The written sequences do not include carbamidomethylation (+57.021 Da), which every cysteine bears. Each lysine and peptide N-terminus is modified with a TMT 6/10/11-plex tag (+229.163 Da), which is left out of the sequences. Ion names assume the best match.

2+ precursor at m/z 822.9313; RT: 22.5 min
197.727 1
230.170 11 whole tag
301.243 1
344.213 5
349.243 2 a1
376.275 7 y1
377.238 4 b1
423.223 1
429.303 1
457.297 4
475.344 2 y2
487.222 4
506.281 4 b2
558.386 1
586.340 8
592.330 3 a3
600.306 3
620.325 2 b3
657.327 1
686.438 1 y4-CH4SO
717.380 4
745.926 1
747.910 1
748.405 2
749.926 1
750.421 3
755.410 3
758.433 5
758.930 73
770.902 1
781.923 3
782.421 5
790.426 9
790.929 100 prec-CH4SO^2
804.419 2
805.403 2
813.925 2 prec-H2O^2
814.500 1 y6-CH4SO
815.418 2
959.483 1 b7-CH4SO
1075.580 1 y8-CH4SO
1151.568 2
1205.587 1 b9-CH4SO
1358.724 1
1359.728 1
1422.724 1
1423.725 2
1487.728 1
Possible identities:
  FENM(ox)GAQM(ox)VK 90%
PTMs: oxidation on M4 and oxidation on M8
Chemical formula: C65[13C]8H119N15[15N]2O21S2
Precursor error: +3.9 ppm
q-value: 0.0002
Species: Oceanidesulfovibrio marinus

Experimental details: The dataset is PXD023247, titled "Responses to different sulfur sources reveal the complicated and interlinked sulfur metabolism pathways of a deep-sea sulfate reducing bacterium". Species: Oceanidesulfovibrio marinus. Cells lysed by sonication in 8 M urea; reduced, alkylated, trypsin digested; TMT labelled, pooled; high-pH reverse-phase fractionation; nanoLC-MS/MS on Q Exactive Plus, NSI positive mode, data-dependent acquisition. Sample details: run type: fraction series; strain: CS1; material: cells. The proteins underwent trypsin digestion. Peptides were fragmented with HCD and the spectra were recorded on Q Exactive Plus.